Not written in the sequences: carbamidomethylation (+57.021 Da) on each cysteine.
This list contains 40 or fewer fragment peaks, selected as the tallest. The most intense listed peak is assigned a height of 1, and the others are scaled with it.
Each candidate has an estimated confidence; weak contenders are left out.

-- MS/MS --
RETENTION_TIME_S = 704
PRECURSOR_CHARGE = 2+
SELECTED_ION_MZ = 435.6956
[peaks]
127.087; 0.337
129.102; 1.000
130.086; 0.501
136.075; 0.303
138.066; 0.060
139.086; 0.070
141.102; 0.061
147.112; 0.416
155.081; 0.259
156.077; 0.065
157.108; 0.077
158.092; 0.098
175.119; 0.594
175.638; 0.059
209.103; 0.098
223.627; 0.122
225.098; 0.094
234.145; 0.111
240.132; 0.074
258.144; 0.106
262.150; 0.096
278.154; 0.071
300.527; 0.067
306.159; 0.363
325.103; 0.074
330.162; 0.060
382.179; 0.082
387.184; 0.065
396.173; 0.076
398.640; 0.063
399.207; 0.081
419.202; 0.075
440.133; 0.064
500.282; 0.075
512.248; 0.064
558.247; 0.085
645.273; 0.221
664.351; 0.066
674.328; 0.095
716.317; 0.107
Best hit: GPASHDMR
Estimated confidence: 99%
Formula: C34H55N13O12S
Bonds covered: 5 of 7
Organism: Mus musculus
Measured neutral mass: 869.377 Da
Stretches of unproven order: G1-P2, H5-D6
Marked peaks: y1 at 175.119, y2 at 306.159, a2 at 127.087, b2 at 155.081, y5 at 645.273, y6 at 716.317, y1-NH3 at 158.092, y4 at 558.247, y1-H2O at 157.108

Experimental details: Taxon: Mus musculus. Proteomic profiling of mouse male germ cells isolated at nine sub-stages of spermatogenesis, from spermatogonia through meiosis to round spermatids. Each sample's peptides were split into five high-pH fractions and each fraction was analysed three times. Recorded for this sample: material: male germ cells; time: round spermatids; fraction: fraction 1. The sample was digested using trypsin. Mass spectrometer: Q Exactive HF. Fragmentation method: HCD.